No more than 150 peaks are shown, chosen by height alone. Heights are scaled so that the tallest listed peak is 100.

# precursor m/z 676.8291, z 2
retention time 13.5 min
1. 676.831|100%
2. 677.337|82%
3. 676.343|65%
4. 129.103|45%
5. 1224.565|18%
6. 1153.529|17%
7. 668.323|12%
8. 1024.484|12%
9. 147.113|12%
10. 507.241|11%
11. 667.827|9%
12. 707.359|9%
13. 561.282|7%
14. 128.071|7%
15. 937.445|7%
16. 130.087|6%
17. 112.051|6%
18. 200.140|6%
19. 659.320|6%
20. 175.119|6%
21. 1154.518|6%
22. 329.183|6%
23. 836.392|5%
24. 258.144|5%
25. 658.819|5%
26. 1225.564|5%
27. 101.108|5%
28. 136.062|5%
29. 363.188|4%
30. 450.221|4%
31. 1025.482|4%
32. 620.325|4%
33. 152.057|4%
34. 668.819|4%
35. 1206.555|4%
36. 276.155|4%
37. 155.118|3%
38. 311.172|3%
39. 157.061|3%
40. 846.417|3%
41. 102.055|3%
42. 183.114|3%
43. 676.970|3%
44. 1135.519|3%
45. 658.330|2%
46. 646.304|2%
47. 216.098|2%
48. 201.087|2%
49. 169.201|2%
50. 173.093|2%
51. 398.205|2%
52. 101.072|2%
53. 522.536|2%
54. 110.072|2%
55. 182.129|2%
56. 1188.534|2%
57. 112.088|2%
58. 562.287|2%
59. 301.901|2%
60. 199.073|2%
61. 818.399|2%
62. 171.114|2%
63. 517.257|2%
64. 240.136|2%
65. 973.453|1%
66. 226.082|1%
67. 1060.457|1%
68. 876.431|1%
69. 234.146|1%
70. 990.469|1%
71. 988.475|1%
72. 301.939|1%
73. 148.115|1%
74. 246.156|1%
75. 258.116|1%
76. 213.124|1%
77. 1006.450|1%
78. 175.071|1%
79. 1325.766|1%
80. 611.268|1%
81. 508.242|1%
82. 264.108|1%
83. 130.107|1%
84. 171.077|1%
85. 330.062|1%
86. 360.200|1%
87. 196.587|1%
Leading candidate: KAESTESIGSSEK
Confidence in the match: 99%
Modified residues: none
Calculated monoisotopic mass: 1351.6467 Da
Precursor error: -2.3 ppm
Matched intensity: 73%
Bond coverage: 12 of 12
Organism: Homo sapiens
Neutral mass: 1351.644 Da
Order not shown by the fragments: none
Marked peaks: a1 at 101.108; immonium E at 102.055; y1-18 at 129.103; y1-17 at 130.087; y1-18 13C at 130.107; y1 at 147.113; y1 13C at 148.115; int(SS-18) at 157.061; int(IG) at 171.114; int(AE-28) at 173.093; int(SS) at 175.071; b2-18 at 182.129; b2-17 at 183.114; b2 at 200.140; int(AE) at 201.087; y2-18 at 258.144; y2 at 276.155; b3-18 at 311.172; b3 at 329.183; y3 at 363.188; b4-18 at 398.205; y4 at 450.221; y5 at 507.241; y5 13C at 508.242; b5 at 517.257; y6 at 620.325; b6 at 646.304; p-18^2+ at 667.827; p-17^2+ at 668.323; p-17^2+ 13C at 668.819; p^2+ at 676.831; p^2+ 13C at 677.337; y7 at 707.359; y8-18 at 818.399; y8 at 836.392; b8 at 846.417; y9 at 937.445; b10-17 at 973.453; b10 at 990.469; y10 at 1024.484; y10 13C at 1025.482; y11-18 at 1135.519; y11 at 1153.529; b12-18 at 1188.534; b12 at 1206.555; y12 at 1224.565; y12 13C at 1225.564

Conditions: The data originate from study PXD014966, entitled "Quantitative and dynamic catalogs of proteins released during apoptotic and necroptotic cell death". Species of origin: Homo sapiens. Recorded for this sample: time: 7 h; method: label-free. The protein sample was treated with trypsin for digestion. Fragmentation was carried out by HCD.